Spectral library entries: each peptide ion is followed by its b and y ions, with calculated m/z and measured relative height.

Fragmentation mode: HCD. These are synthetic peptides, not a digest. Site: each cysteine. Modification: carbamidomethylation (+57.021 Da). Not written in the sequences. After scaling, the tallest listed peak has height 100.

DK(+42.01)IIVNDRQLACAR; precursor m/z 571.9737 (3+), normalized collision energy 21
	286.140  29 b2
	399.224  15 b3
	437.737  1 y7++
	477.224  1 y4
	495.251  1 y8++
	512.308  4 b4
	552.272  9 y9++
	562.807  1 b9++
	601.807  28 y10++
	611.376  1 b5
	658.349  81 y11++
	714.891  100 y12++

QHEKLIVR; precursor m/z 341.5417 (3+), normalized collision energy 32
	175.119  53 y1
	194.139  1 y3++
	266.125  4 b2
	274.187  73 y2
	314.729  1 y5++
	387.271  100 y3
	395.167  7 b3
	447.780  2 y7++
	500.355  37 y4
	523.262  1 b4
	628.450  9 y5
	757.493  7 y6

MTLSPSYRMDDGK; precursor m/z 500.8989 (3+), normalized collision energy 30
	147.113  8 y1
	204.134  41 y2
	233.095  20 b2
	319.161  15 y3
	486.216  4 y8++
	534.743  100 y9++
	578.259  77 y10++
	634.801  36 y11++
	685.324  32 y12++
	884.393  4 y7
	971.425  8 y8
	1068.478  29 y9
	1155.510  16 y10

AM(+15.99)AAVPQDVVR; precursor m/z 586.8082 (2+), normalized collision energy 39
	175.119  20 y1
	219.080  48 b2
	274.187  4 y2
	290.117  53 b3
	357.201  3 y6++
	361.154  14 b4
	373.256  26 y3
	488.283  5 y4
	616.341  3 y5
	713.394  100 y6
	812.462  21 y7
	883.500  19 y8
	954.537  38 y9

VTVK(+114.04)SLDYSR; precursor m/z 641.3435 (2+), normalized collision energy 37
	175.119  10 y1
	201.123  20 b2
	262.151  6 y2
	425.214  43 y3
	429.240  2 b7++
	491.751  10 y7++
	540.241  17 y4
	541.285  4 y8++
	542.330  1 b4
	653.325  22 y5
	740.357  100 y6
	982.495  51 y7
	1081.564  22 y8
	1182.611  6 y9